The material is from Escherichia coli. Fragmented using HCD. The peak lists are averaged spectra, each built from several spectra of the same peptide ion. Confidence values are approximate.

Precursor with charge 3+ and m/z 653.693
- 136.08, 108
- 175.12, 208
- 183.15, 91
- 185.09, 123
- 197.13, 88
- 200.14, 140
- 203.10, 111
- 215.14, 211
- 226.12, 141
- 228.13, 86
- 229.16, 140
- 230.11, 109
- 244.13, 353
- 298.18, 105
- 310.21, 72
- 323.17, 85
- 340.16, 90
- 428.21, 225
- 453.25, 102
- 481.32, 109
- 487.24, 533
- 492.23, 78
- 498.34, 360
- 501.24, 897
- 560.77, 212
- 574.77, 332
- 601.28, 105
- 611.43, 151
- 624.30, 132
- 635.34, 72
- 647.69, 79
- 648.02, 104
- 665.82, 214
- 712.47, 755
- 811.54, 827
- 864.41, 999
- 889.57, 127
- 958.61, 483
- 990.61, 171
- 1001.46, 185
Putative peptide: RMLSFGGDHFVTLPLLR
Confidence: 99%
Not ruled out: n/a
Modifications: none
Molecular formula: C90H143N25O22S
Explained intensity: 66%
Bonds covered: 8 of 16
From protein: Agmatinase (speB, P60651)
Taxon: Escherichia coli
Annotated peaks: 864.41 -> b8, 501.24 -> b9^2, 811.54 -> y7, 712.47 -> y6, 958.61 -> y8, 498.34 -> y4, 574.77 -> b10^2, 665.82 -> b12-18^2, 215.14 -> TL internal, 175.12 -> y1, 1001.46 -> b9, 611.43 -> y5, 624.30 -> b11^2, 481.32 -> y4-17, 648.02 -> parent-17^3, 197.13 -> TL-18 internal, 647.69 -> parent-18^3, 492.23 -> b9-18^2, 635.34 -> b5